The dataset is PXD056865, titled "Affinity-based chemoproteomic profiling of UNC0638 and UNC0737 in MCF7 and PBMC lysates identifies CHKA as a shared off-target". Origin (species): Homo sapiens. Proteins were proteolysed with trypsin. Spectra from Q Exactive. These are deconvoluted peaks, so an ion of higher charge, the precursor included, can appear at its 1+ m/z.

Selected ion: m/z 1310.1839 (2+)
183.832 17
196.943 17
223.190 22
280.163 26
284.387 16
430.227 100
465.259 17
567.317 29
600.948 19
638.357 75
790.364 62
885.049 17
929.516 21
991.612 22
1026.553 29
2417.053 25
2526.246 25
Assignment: ALRPEAPPPPPPAFSFQEFLPSLN
Posterior probability: 60%
Other possibilities: none of these - 40%
Annotation:
ion	m/z
y4	430.227
b5	567.317
b6	638.357
b9	929.516
b10	1026.553